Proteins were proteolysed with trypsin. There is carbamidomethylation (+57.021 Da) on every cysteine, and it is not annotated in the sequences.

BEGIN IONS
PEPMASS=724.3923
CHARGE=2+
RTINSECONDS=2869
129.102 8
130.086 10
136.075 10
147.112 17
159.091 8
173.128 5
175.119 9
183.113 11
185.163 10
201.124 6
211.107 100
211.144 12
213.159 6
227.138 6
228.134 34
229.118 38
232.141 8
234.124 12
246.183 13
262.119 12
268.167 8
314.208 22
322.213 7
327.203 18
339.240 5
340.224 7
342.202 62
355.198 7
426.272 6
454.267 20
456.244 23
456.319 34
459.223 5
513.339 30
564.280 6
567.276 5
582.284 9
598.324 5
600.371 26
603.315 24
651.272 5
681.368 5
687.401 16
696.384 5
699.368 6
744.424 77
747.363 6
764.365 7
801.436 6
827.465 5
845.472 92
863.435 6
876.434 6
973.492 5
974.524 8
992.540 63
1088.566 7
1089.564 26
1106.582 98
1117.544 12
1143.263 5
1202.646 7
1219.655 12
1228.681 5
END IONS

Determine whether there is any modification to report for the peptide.
Yes (acetylation on the N-terminus).

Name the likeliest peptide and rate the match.
[+42.0106]-SVINFTGSSGPLVK
Match confidence: confident

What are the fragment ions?
b2-H2O 211.107 | y11 1106.582 | y9 845.472 | y8 744.424 | y10 992.540 | b3 342.202 | b2 229.118 | internal IN 228.134 | y4 456.319 | y5 513.339 | y11-NH3 1089.564 | y6 600.371 | b5 603.315 | b4 456.244 | a3 314.208 | internal VIN 327.203 | y1 147.112 | y7 687.401 | y2 246.183 | internal NF-CO 234.124 | internal NF 262.119 | internal PL 211.144 | internal VI-CO 185.163 | y1-NH3 130.086 | y1-H2O 129.102 | internal GPL 268.167 | y10-H2O 974.524 | internal SGPL 355.198 | y12-NH3 1202.646 | y11-H2O 1088.566 | a2 201.124 | internal VI 213.159 | y9-H2O 827.465